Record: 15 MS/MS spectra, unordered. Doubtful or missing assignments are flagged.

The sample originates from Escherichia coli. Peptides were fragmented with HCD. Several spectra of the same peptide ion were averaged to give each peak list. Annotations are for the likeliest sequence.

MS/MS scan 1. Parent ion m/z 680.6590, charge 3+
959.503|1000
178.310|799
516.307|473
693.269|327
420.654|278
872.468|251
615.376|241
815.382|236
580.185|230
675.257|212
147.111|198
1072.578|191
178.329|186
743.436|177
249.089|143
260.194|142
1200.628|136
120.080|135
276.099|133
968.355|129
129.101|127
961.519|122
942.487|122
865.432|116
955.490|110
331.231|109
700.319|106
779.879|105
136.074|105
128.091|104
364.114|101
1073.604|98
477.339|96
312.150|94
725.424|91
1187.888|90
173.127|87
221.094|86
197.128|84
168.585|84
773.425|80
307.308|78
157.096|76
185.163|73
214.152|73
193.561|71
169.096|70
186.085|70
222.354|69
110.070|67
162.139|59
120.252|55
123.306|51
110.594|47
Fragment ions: y1+ +K 147.111 | y2+ +L 260.194 | y3+ +A 331.231 | y5+ +GQ 516.307 | y6+ +V 615.376 | y7+ +Q 743.436 | y8+ +E 872.468 | y9+ +S 959.503 | y10+ +L 1072.578 | y11+ +Q 1200.628 | b2+ +M[+15.9949]T 249.089 | b3+ +D 364.114 | b5+ +SE 580.185 | b6+ +L 693.269 | b8+ +M[+15.9949]Q 968.355 | y1-H2O+ 129.101 | y9-NH3+ 942.487 | b6-H2O+ 675.257 | a2+ 221.094 | int. VG 157.096 | int. GQ 186.085 | int. M[+15.9949]Q 276.099
Match: M[+15.9949]TDSELM[+15.9949]QLSEQVGQALK
Estimated probability: 0.99
Modifications: oxidation on M1 and oxidation on M7
Calculated mass: 2038.9551 Da
Explained intensity: 54%
Bond coverage: 14 of 17
Organism: Escherichia coli
Order not shown by the fragments: M1-T2, S4-E5, G14-Q15

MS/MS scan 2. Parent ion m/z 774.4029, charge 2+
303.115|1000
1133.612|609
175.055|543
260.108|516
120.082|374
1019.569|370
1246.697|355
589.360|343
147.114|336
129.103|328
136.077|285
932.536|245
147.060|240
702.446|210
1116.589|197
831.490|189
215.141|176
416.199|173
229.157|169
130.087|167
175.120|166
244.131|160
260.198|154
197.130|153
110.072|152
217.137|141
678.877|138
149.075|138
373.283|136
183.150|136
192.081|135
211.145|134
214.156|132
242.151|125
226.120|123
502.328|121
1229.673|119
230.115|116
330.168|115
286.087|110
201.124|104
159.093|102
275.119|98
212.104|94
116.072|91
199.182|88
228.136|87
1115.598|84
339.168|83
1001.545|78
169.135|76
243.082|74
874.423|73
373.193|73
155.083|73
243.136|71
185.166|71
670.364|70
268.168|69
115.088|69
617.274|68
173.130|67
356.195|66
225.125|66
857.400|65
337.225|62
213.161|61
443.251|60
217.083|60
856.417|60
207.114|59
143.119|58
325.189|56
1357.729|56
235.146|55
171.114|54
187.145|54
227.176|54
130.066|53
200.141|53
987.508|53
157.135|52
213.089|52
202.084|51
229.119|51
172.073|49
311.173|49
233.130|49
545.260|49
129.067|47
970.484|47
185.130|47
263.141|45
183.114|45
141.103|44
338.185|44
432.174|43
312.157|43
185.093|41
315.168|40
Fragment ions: y1+ +K 147.114 | y2+ +I 260.198 | y3+ +L 373.283 | y4+ +E 502.328 | y5+ +S 589.360 | y6+ +I 702.446 | y7+ +E 831.490 | y8+ +T 932.536 | y9+ +S 1019.569 | y10+ +N 1133.612 | y11+ +L 1246.697 | y1-H2O+ 129.103 | y1-NH3+ 130.087 | y10-H2O+ 1115.598 | y10-NH3+ 1116.589 | y11-NH3+ 1229.673 | y12-NH3+ 1357.729 | y12-H2O++ 678.877 | int. EIS-H2O 312.157 | int. LNS 315.168 | int. EIS 330.168 | int. QLN 356.195 | int. NSTE 432.174 | int. ISEL 443.251
Match: [+42.0106]-MQLNSTEISELIK
Estimated probability: 0.99
Modifications: acetylation on the N-terminus
Calculated mass: 1546.7913 Da
Explained intensity: 34%
Bond coverage: 11 of 12
Organism: Escherichia coli
Order not shown by the fragments: M1-Q2

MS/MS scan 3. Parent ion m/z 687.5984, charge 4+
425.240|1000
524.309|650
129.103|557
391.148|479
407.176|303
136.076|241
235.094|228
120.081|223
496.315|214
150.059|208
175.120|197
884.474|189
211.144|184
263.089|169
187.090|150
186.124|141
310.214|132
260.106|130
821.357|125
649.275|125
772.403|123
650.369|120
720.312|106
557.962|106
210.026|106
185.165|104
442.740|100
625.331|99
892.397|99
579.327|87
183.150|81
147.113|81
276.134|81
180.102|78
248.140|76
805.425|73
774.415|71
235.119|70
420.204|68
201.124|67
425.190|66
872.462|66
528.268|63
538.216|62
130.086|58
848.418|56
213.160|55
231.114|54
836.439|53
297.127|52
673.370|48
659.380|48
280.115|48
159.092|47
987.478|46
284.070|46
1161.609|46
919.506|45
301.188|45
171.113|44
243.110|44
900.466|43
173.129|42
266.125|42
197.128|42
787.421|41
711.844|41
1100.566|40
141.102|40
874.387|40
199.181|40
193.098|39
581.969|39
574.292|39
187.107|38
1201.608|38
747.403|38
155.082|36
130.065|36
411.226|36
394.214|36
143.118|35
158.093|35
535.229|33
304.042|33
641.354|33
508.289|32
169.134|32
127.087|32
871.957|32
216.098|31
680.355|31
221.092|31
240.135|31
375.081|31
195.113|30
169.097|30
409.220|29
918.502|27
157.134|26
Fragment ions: y1+ +R 175.120 | y3+ +MN 420.204 | y4+ +D 535.229 | y5+ +N 649.275 | y6+ +A 720.312 | y7+ +T 821.357 | y8+ +A 892.397 | b15++ 836.439 | b15+++ 557.962 | b16++ +A 871.957 | y1-NH3+ 158.093 | y8-H2O+ 874.387 | y9-H2O+ 987.478 | a2+ 186.124 | b16++ isotope 872.462
Match: NVKPVHQM[+15.9949]LHSVGLDALATANDMNR
Estimated probability: 0.90
Modifications: oxidation on M8
Calculated mass: 2746.3643 Da
Explained intensity: 13%
Bond coverage: 9 of 24
Organism: Escherichia coli
Order not shown by the fragments: N1-D15, M23-N24

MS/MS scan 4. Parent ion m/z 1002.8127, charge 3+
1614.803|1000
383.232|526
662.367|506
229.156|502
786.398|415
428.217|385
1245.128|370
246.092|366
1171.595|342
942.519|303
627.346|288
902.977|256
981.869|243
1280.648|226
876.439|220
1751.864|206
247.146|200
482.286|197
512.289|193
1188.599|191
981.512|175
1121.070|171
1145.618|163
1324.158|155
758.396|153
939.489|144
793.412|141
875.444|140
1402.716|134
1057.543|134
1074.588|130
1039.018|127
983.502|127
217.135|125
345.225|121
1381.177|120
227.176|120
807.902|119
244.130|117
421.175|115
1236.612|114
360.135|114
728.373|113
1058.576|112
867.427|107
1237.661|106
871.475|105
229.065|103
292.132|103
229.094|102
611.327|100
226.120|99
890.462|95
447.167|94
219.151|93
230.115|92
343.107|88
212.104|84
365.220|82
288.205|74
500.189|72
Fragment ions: y2+ +IR 288.205 | y3+ +G 345.225 | y4+ +H 482.286 | y5+ +E 611.327 | y6+ +F 758.396 | y7+ +L 871.475 | y8+ +A 942.519 | y9+ +D 1057.543 | y10+ +M 1188.599 | y12+ +TI 1402.716 | y14+ +PD 1614.803 | y14++ 807.902 | y15+ +H 1751.864 | y15++ 876.439 | y17++ +TL 983.502 | y19++ +FQ 1121.070 | y20++ +T 1171.595 | y21++ +F 1245.128 | y22++ +A 1280.648 | y23++ +S 1324.158 | y24++ +N 1381.177 | b2+ +MN 246.092 | b3+ +N 360.135 | b4+ +S 447.167 | y15-H2O++ 867.427 | y18-NH3++ 1039.018 | y21-NH3++ 1236.612 | b2-NH3+ 229.065 | b3-NH3+ 343.107 | b5-H2O+ 500.189 | int. QT-H2O 212.104 | int. NN 229.094 | int. QT 230.115
Match: MNNSAFTFQTLHPDTIMDALFEHGIR
Estimated probability: 0.99
Modifications: none
Calculated mass: 3005.4164 Da
Explained intensity: 51%
Bond coverage: 19 of 25
Organism: Escherichia coli
Order not shown by the fragments: M1-N2, F8-Q9, T10-L11, P13-D14, T15-I16, I25-R26

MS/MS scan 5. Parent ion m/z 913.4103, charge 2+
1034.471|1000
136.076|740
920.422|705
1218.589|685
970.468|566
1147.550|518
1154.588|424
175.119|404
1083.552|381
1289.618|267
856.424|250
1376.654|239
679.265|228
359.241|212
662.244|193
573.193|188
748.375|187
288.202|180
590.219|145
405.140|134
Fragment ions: y1+ +R 175.119 | y2+ +L 288.202 | y3+ +A 359.241 | y6+ +M[+15.9949]NQ 748.375 | y8+ +GD 920.422 | y9+ +N 1034.471 | y10+ +L 1147.550 | y11+ +A 1218.589 | y12+ +A 1289.618 | y13+ +S 1376.654 | b7+ 679.265 | y8-CH4SO+ 856.424 | y9-CH4SO+ 970.468 | y10-CH4SO+ 1083.552 | y11-CH4SO+ 1154.588 | b6-H2O+ 590.219 | b7-NH3+ 662.244 | Y immonium 136.076
Match: N[+0.9840]GYNSAALNGDM[+15.9949]NQALR
Estimated probability: 0.90
Other candidates: NGYN[+0.9840]SAALNGDM[+15.9949]NQALR (0.10)
The fragments leave the site open.
Modifications: deamidation on N1 and oxidation on M12
Calculated mass: 1824.8061 Da
Explained intensity: 96%
Bond coverage: 10 of 16
Organism: Escherichia coli
Order not shown by the fragments: N1-N4, G10-D11, M12-Q14

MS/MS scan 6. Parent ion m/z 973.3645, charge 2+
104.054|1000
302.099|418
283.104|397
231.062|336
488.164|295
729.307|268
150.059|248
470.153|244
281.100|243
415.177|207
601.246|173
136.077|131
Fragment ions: y1+ +M 150.059 | y2+ +M 281.100 | b2+ +N[+0.9840]D 231.062 | b3+ +A 302.099 | b5+ +AD 488.164 | b6+ +L 601.246 | b8+ +GA 729.307 | b5-H2O+ 470.153 | M immonium 104.054
Match: N[+0.9840]DAADLGAAGGMGGMGGM[+15.9949]GGMM
Estimated probability: 0.30
Other candidates: N[+0.9840]DAADLGAAGGM[+15.9949]GGMGGMGGMM (0.25); N[+0.9840]DAADLGAAGGMGGM[+15.9949]GGMGGMM (0.25)
The fragments leave the site open.
Organism: Escherichia coli

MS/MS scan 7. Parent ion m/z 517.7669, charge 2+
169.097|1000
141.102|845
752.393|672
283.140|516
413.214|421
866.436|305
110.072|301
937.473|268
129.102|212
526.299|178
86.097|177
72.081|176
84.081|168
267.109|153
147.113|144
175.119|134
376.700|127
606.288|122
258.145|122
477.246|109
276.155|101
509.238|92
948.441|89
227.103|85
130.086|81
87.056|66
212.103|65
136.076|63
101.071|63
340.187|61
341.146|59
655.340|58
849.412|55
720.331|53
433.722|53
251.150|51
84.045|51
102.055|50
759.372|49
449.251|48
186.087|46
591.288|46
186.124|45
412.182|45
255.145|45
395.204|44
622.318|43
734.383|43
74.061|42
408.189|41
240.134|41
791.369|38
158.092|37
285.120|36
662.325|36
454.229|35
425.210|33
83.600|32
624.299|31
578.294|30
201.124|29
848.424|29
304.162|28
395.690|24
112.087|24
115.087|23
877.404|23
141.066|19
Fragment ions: y1+ +K 147.113 | y2+ +E 276.155 | y3+ +H 413.214 | y4+ +I 526.299 | y5+ +E 655.340 | y6+ +P 752.393 | y6++ 376.700 | y7+ +N 866.436 | y7++ 433.722 | y8+ +A 937.473 | b2+ +PA 169.097 | b3+ +N 283.140 | b5+ +PE 509.238 | b6+ +I 622.318 | b7+ +H 759.372 | y1-H2O+ 129.102 | y1-NH3+ 130.086 | y2-H2O+ 258.145 | y3-H2O+ 395.204 | y6-H2O+ 734.383 | y7-H2O+ 848.424 | y7-NH3+ 849.412 | y7-NH3++ 425.210 | a2+ 141.102 | a3+ 255.145 | int. AN-CO 158.092 | int. AN 186.087 | int. NP 212.103 | int. PE 227.103 | int. IH 251.150 | int. HE 267.109 | int. PEI 340.187 | int. NPE 341.146 | int. ANPE 412.182 | int. NPEI 454.229 | int. PEIH 477.246 | int. PEIHE 606.288 | E-H2O immonium 84.045 | K-NH3 immonium 84.081 | L/I immonium 86.097 | N immonium 87.056 | E immonium 102.055 | H immonium 110.072
Match: PANPEIHEK
Estimated probability: 0.99
Modifications: none
Calculated mass: 1033.5193 Da
Explained intensity: 86%
Bond coverage: 8 of 8
Organism: Escherichia coli
Order not shown by the fragments: none

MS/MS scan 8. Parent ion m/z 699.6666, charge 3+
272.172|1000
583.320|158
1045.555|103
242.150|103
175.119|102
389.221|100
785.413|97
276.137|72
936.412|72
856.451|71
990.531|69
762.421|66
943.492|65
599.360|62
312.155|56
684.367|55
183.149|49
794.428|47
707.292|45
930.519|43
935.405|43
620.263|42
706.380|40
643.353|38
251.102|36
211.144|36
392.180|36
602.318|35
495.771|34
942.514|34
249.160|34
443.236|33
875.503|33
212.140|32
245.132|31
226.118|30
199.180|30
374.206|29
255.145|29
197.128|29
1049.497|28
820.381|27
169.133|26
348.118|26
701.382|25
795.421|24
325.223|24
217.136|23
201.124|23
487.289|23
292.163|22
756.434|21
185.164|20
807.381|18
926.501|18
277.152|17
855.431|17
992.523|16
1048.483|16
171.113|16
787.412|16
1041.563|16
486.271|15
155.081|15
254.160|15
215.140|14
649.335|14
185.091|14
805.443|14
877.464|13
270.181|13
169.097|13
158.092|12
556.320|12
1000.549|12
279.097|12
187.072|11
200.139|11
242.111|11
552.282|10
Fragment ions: y1+ +R 175.119 | y5+ 620.263 | y6+ +S 707.292 | y7+ +I 820.381 | y8+ +D 935.405 | y9+ +I 1048.483 | b8+ 807.381 | b9+ +E 936.412 | b10+ +I 1049.497 | y1-NH3+ 158.092
Match: NHLNGN[+0.9840]GVEIIDISPMGC[+57.0215]R
Estimated probability: 0.40
Other candidates: NHLN[+0.9840]GNGVEIIDISPMGC[+57.0215]R (0.30); N[+0.9840]HLNGNGVEIIDISPMGC[+57.0215]R (0.20)
The fragments leave the site open.
Organism: Escherichia coli

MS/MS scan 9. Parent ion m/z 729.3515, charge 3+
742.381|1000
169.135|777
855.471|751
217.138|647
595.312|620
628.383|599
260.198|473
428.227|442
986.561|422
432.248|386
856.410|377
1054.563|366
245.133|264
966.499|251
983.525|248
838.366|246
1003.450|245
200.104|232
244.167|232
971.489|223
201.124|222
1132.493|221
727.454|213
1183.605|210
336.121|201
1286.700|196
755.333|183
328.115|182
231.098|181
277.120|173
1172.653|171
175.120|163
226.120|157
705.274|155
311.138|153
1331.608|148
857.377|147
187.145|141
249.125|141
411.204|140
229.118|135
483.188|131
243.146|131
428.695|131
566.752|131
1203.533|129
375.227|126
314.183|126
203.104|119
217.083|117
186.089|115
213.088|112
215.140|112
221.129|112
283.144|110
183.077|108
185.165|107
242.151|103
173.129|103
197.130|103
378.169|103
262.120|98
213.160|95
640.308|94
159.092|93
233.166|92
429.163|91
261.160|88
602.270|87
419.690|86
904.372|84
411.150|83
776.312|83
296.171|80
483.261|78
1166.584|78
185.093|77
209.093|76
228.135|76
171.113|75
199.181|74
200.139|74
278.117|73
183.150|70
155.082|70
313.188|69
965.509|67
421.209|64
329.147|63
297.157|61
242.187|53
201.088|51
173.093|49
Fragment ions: y2+ +LK 260.198 | y3+ +D 375.227 | y4+ +G 432.248 | y5+ +Y 595.312 | y6+ +F 742.381 | y7+ +L 855.471 | y8+ +Q 983.525 | y9+ +A 1054.563 | y10+ +E 1183.605 | b2+ +NK 243.146 | b3+ +A 314.183 | b4+ +N 428.227 | b6+ +PD 640.308 | b7+ +D 755.333 | b7++ 378.169 | b8++ +T 428.695 | b9+ +F 1003.450 | b10+ +E 1132.493 | b10++ 566.752 | b11+ +A 1203.533 | b11++ 602.270 | y2-H2O+ 242.187 | y8-H2O+ 965.509 | y8-NH3+ 966.499 | y8-H2O++ 483.261 | y10-NH3+ 1166.584 | b2-NH3+ 226.120 | b3-H2O+ 296.171 | b3-NH3+ 297.157 | b4-NH3+ 411.204 | b8-H2O+ 838.366 | b8-H2O++ 419.690 | int. EA-CO 173.093 | int. EA-H2O 183.077 | int. PD-CO 185.093 | int. AN 186.089 | int. AQ 200.104 | int. KA 200.139 | int. EA 201.088 | int. DL-CO 201.124 | int. PD 213.088 | int. DT 217.083 | int. TF-CO 221.129 | int. DL 229.118 | int. LF-CO 233.166 | int. QL 242.151 | int. TF 249.125 | int. LF 261.160 | int. FE 277.120 | int. ANP 283.144 | int. FY 311.138 | int. AQL 313.188 | int. PDD 328.115 | int. EAQ 329.147 | int. YGD 336.121 | int. PDDT 429.163 | int. FYGD 483.188 | int. PDDTFE 705.274
Match: NKANPDDTFEAQLFYGDLK
Estimated probability: 0.99
Modifications: none
Calculated mass: 2185.0328 Da
Explained intensity: 62%
Bond coverage: 15 of 18
Organism: Escherichia coli
Order not shown by the fragments: N1-K2, P5-D6, L18-K19

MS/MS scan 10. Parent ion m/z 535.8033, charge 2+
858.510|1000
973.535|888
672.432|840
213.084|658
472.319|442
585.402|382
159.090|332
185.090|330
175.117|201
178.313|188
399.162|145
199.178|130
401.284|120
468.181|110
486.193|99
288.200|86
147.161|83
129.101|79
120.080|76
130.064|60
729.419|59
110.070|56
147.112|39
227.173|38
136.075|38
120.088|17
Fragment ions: y1+ +R 175.117 | y2+ +L 288.200 | y3+ +L 401.284 | y4+ +A 472.319 | y5+ +I 585.402 | y6+ +S 672.432 | y7+ +W 858.510 | y8+ +D 973.535 | b2+ +PD 213.084 | b3+ +W 399.162 | b4+ +S 486.193 | b4-H2O+ 468.181 | a2+ 185.090 | int. LL-CO 199.178 | int. LL 227.173 | W immonium 159.090
Match: PDWSIALLR
Estimated probability: 0.99
Modifications: none
Calculated mass: 1069.5920 Da
Explained intensity: 89%
Bond coverage: 8 of 8
Organism: Escherichia coli
Order not shown by the fragments: none

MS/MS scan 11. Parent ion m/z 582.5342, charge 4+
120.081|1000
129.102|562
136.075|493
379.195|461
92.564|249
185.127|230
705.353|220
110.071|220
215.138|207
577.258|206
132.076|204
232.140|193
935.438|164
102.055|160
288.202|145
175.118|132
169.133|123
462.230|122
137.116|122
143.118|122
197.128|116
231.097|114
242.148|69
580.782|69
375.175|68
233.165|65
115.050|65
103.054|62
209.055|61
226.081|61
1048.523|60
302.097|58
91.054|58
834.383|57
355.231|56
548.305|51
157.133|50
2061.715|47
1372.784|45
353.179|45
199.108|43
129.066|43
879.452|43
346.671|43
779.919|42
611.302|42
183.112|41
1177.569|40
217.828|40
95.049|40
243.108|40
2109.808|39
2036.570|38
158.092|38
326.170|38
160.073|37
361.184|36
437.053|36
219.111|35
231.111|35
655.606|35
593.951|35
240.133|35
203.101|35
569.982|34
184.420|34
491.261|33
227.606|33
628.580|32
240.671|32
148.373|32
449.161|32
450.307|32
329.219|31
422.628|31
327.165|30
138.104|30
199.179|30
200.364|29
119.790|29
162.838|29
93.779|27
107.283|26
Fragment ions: y1+ +R 175.118 | y2+ +G 232.140 | y3+ +E 361.184 | y4+ +T 462.230 | y5+ +D 577.258 | y6+ +K 705.353 | y6++ 353.179 | y8+ +TE 935.438 | y9+ +I 1048.523 | y10+ +E 1177.569 | b2+ +NQ 243.108 | y1-NH3+ 158.092 | b2-NH3+ 226.081 | int. N[+0.9840]GE 302.097 | int. N[+0.9840]GEF 449.161 | E immonium 102.055 | F immonium 120.081
Match: NQAFKN[+0.9840]GEFIEITEKDTEGR
Estimated probability: 0.99
Modifications: deamidation on N6
Calculated mass: 2326.1077 Da
Explained intensity: 32%
Bond coverage: 10 of 19
Organism: Escherichia coli
Order not shown by the fragments: N1-Q2, A3-I10, T13-E14

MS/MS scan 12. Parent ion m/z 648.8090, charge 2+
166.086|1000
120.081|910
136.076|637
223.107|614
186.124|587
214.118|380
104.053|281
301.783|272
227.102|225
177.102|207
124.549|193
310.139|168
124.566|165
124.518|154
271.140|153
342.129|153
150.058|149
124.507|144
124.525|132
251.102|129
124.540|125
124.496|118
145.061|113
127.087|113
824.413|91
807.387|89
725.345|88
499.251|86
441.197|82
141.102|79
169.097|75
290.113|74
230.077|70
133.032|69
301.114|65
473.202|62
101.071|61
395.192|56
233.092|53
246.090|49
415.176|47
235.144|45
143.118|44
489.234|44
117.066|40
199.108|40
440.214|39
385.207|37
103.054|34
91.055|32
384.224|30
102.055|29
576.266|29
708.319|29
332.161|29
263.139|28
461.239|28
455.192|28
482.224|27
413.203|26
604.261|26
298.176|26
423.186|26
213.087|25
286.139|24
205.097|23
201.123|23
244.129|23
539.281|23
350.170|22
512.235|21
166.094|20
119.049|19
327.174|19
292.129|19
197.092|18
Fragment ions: y1+ +F 166.086 | y2+ +G 223.107 | y3+ +S 310.139 | y4+ +Y 473.202 | b2+ +NV 214.118 | b3+ +G 271.140 | b4+ +I 384.224 | b5+ +D 499.251 | b7+ +PE 725.345 | b8+ +V 824.413 | y2-H2O+ 205.097 | y3-H2O+ 292.129 | y4-H2O+ 455.192 | b2-NH3+ 197.092 | b5-NH3+ 482.224 | b7-NH3+ 708.319 | b8-NH3+ 807.387 | a2+ 186.124 | int. SG-CO 117.066 | int. SG 145.061 | int. PE-CO 199.108 | int. DP 213.087 | int. PE 227.102 | int. YS-H2O 233.092 | int. VY-CO 235.144 | int. YS 251.102 | int. VY 263.139 | int. GID 286.139 | int. VYS-H2O 332.161 | int. DPE 342.129 | int. VYS 350.170 | int. VGID 385.207 | int. DPEV 441.197 | int. PEVY 489.234 | int. PEVYS 576.266 | E immonium 102.055 | F immonium 120.081 | Y immonium 136.076
Match: NVGIDPEVYSGF
Estimated probability: 0.99
Modifications: none
Calculated mass: 1295.6034 Da
Explained intensity: 66%
Bond coverage: 9 of 11
Organism: Escherichia coli
Order not shown by the fragments: N1-V2, P6-E7

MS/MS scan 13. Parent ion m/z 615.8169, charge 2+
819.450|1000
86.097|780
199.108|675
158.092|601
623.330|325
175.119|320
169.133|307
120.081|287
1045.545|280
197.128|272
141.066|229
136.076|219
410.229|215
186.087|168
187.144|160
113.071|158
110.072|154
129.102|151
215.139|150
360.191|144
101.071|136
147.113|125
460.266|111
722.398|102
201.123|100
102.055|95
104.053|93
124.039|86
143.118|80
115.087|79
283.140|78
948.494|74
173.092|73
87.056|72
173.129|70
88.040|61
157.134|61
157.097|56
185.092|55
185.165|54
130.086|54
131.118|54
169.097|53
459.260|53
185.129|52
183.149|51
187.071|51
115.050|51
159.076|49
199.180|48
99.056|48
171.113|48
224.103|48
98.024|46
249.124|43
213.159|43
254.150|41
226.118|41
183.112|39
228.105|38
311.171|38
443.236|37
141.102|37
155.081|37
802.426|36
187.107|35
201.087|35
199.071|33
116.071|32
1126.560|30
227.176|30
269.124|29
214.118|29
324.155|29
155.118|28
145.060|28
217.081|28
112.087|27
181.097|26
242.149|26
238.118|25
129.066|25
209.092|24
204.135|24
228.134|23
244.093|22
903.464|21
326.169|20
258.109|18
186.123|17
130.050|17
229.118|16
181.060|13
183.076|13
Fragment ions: y1+ +R 175.119 | y3+ +VW 460.266 | y4+ +Y 623.330 | y5+ +V 722.398 | y6+ +P 819.450 | y6++ 410.229 | y7+ +E 948.494 | y8+ +P 1045.545 | b2+ +NA 186.087 | b3+ +P 283.140 | y3-NH3+ 443.236 | y6-NH3+ 802.426 | a1+ 87.056 | a2+ 158.092 | int. PEP 324.155 | int. EPV 326.169 | int. PVY 360.191 | int. PVYV 459.260 | E immonium 102.055 | R-NH3 immonium 112.087 | Y immonium 136.076
Match: NAPEPVYVWR
Estimated probability: 0.99
Modifications: none
Calculated mass: 1229.6193 Da
Explained intensity: 40%
Bond coverage: 7 of 9
Organism: Escherichia coli
Order not shown by the fragments: N1-A2, V8-W9

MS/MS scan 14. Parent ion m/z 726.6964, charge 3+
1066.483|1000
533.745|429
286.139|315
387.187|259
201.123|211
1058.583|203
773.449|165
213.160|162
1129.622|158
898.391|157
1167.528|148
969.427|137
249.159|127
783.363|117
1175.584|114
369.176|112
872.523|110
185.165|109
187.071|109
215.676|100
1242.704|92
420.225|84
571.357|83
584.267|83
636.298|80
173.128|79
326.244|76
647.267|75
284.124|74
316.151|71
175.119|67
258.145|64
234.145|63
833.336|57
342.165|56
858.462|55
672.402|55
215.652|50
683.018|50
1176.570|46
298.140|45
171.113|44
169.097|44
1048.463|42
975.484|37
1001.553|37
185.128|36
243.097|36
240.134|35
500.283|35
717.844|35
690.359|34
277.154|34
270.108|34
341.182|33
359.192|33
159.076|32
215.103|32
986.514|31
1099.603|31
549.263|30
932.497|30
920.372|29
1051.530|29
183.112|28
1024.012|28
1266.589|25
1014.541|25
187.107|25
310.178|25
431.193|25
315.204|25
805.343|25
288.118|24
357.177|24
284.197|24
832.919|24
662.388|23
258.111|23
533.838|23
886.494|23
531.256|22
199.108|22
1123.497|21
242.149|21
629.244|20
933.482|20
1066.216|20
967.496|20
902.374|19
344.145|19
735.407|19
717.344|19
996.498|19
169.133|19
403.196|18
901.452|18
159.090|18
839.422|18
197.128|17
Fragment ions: y1+ +R 175.119 | y4+ +PLD 500.283 | y7+ +TKE 858.462 | y8+ +Q 986.514 | y9+ +I 1099.603 | y14++ 832.919 | y17++ +GDL 975.484 | y18++ +P 1024.012 | y18+++ 683.018
Match: MPGDLSEYSVIQTKEPLDR
Estimated probability: 0.90
Modifications: none
Calculated mass: 2177.0674 Da
Explained intensity: 5%
Bond coverage: 8 of 18
Organism: Escherichia coli
Order not shown by the fragments: G3-L5, S6-V10, T13-E15, P16-D18

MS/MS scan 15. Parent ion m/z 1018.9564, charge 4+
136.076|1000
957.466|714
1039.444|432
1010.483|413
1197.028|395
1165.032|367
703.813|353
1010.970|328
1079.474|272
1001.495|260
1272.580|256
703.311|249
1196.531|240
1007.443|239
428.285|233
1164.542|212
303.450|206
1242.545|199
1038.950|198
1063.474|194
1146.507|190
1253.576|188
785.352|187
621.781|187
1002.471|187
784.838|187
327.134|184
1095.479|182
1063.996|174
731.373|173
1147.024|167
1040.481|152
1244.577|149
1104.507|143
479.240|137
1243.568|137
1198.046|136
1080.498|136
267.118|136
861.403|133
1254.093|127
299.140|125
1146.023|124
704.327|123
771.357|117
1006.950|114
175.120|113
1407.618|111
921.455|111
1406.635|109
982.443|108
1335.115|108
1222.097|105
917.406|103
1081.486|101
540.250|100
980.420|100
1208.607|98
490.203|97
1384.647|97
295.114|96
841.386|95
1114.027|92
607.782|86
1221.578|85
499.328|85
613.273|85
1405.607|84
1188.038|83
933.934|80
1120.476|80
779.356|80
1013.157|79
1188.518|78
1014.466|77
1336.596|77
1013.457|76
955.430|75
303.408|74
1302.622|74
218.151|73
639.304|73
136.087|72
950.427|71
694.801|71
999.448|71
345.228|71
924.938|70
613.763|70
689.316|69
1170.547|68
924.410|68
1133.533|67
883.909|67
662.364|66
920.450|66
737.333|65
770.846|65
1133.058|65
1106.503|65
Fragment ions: y1+ +R 175.120 | y3+ +GI 345.228 | y7+ 731.373 | y9+ +PE 957.466 | y9++ 479.240 | y10+ +M[+15.9949] 1104.507 | y12+ +PA 1272.580 | y16++ 917.406 | y18++ +NE 1038.950 | y19++ +L 1095.479 | y20++ +T 1146.023 | y21++ +T 1196.531 | b2+ +MY 295.114 | b6+ 737.333 | b8+ +EN 980.420 | b9+ +V 1079.474 | b9++ 540.250 | b10+ +Y 1242.545 | b10++ 621.781 | b11+ +Y 1405.607 | b11++ 703.311 | b12++ +Y 784.838 | b13++ +I 841.386 | b25+++ 1039.444 | b31+++ 1243.568 | y12-CH4SO+ 1208.607 | y18-CH4SO++ 1006.950 | y20-CH4SO++ 1114.027 | y21-CH4SO++ 1164.542 | y21-NH3++ 1188.038 | y22-NH3++ 1244.577 | y24-NH3++ 1407.618 | b10-NH3++ 613.273 | b11-NH3++ 694.801 | b15-NH3++ 933.934 | a2+ 267.118 | parent-H2O++++ 1014.466 | int. YY-CO 299.140 | int. YY 327.134 | int. YYY 490.203 | Y immonium 136.076 | b11++ isotope 703.813 | b12++ isotope 785.352 | y18-CH4SO++ isotope 1007.443 | y20++ isotope 1146.507 | y20++ 2nd isotope 1147.024 | y21-CH4SO++ isotope 1165.032 | y21++ isotope 1197.028
Match: MYGEKQENVYYYITTLNENYHM[+15.9949]PAM[+15.9949]PEGAEEGIR
Estimated probability: 0.99
Modifications: oxidation on M22 and oxidation on M25
Calculated mass: 4071.7965 Da
Explained intensity: 61%
Bond coverage: 18 of 33
Organism: Escherichia coli
Order not shown by the fragments: M1-Y2, G3-Q6, E7-N8, N17-E18, N19-M22, P23-A24, P26-E27, G28-E31, G32-I33